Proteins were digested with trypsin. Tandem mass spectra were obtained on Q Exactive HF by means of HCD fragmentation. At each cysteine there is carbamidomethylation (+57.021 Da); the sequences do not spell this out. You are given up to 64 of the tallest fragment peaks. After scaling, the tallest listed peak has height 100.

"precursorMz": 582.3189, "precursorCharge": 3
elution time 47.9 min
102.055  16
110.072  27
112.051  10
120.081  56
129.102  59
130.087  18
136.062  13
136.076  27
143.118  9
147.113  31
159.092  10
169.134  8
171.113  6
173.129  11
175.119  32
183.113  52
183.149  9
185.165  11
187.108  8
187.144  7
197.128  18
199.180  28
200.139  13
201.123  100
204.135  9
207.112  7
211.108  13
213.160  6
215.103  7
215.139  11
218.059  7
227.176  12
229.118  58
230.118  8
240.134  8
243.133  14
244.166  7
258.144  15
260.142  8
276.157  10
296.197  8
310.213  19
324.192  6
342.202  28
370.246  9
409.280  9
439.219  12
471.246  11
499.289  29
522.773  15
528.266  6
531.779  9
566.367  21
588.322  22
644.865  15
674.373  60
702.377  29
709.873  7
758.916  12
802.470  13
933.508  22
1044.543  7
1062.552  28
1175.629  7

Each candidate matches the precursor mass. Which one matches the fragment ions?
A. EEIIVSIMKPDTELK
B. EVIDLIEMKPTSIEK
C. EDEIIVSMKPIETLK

Result: B, EVIDLIEMKPTSIEK. Tally of matched b and y ions: 2 for A, 14 for B and 1 for C.

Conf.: very strong, 99%
Labelled peaks: 102.055 is a1, 129.102 is y1-H2O, 130.087 is y1-NH3, 147.113 is y1, 185.165 is internal-VI-CO, 199.180 is internal-LI-CO, 201.123 is a2, 211.108 is b2-H2O, 213.160 is internal-VI, 215.139 is internal-IE-CO, 227.176 is internal-LI, 229.118 is b2, 243.133 is internal-IE, 258.144 is y2-H2O, 260.142 is internal-MK, 276.157 is y2, 324.192 is b3-H2O, 342.202 is b3, 439.219 is b4-H2O, 471.246 is internal-DLIE, 522.773 is y9-H2O²⁺, 528.266 is internal-PTSIE, 531.779 is y9²⁺, 588.322 is y10²⁺, 644.865 is y11²⁺, 674.373 is y6, 702.377 is y12²⁺, 758.916 is y13²⁺, 802.470 is y7, 933.508 is y8, 1044.543 is y9-H2O, 1062.552 is y9, 1175.629 is y10